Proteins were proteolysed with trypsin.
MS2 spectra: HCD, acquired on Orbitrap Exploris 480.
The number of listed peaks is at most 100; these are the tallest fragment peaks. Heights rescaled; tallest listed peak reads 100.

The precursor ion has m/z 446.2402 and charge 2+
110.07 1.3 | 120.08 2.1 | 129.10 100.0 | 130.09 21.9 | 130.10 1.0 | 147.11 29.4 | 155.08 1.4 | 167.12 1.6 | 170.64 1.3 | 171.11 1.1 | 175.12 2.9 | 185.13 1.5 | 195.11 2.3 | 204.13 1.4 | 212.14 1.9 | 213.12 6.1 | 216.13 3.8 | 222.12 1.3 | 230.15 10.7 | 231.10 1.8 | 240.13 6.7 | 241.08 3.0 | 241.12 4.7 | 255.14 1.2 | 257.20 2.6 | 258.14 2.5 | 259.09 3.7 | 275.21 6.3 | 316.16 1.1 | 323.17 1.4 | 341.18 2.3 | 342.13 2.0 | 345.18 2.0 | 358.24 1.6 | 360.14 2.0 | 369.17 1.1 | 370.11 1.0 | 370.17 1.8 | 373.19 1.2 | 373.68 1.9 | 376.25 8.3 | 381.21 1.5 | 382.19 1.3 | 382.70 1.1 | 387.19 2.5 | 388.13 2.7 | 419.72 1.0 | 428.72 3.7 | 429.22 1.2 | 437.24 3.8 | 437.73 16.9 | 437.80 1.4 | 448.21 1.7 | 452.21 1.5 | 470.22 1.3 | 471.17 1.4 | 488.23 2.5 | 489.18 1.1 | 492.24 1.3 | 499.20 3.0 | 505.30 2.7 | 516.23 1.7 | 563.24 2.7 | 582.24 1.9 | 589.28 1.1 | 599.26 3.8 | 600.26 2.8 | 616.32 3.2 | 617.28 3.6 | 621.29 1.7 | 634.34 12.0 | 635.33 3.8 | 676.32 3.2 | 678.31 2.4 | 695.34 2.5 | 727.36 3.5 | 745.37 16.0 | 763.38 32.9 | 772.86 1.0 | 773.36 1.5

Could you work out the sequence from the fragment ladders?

The neutral mass calculated from the precursor m/z 446.2402 and charge 2+ is 890.466 Da.

y series, read from the C-terminus, starting from water plus a proton (19.018):
y1 147.11: +128.09 = K
y2 204.13: +57.02 = G
y(n) 505.30: +301.17 = a gap (residues unknown)
y(n) 634.34: +129.04 = E
y(n) 763.38: +129.04 = E
Subtract the last y ion from the whole peptide (MH+): 128.09 = K

For the b series, read from the N-terminus and start from a proton (1.007):
b2 258.14: +257.13 = possibly A + W, or E + K, or R + T (order not shown)
b3 387.19: +129.05 = E
b(n) 745.37: +358.18 = a gap (residues unknown)
From the final b ion to the full peptide (MH+, water subtracted): 128.09 = K

What the steps support is KEE<gap 301.17>GK; they leave the rest open.

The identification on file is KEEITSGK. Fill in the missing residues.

301.17: ITS, 301.164 by calculation
The peptide's calculated mass is 890.471 Da.

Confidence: 90%
Peak annotations: {"147.11": "y1", "204.13": "y2", "505.30": "y5", "634.34": "y6", "763.38": "y7", "382.19": "y7 2+", "258.14": "b2", "387.19": "b3", "745.37": "b7", "373.19": "b7 2+", "129.10": "y1-H2O", "130.09": "y1-NH3", "616.32": "y6-H2O", "240.13": "b2-H2O", "241.12": "b2-NH3", "369.17": "b3-H2O", "727.36": "b7-H2O", "230.15": "a2", "437.24": "p-H2O 2+", "437.73": "p-NH3 2+", "231.10": "int. EE-CO", "241.08": "int. EE-H2O", "259.09": "int. EE"}